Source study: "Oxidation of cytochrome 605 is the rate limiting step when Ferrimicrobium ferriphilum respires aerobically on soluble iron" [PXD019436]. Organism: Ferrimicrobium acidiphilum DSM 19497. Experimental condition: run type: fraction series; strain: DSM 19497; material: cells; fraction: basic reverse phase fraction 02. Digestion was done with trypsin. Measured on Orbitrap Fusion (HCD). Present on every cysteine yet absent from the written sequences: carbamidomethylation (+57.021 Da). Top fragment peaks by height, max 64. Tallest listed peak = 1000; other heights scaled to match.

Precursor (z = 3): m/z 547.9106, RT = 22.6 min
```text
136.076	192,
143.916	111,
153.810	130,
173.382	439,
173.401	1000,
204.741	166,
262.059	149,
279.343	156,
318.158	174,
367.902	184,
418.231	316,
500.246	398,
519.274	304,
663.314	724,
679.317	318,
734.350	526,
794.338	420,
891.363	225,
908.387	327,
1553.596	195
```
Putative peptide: LRDDYANDCTN(deam)GVK
ID confidence: probable, 90%
Other possibilities: none in contention
Mods: deamidation on N11
Chemical formula: C66H104N20O27S
Calculated mass: 1640.7100 Da
Intensity explained: 58%
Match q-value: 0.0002
Organism: Ferrimicrobium acidiphilum
Observed mass: 1640.710 Da
Labelled peaks: 418.231 [y4], 519.274 [y5], 679.317 [y6], 794.338 [y7], 908.387 [y8], 500.246 [b4], 663.314 [b5], 734.350 [b6], 891.363 [y8-NH3], 136.076 [Y immonium]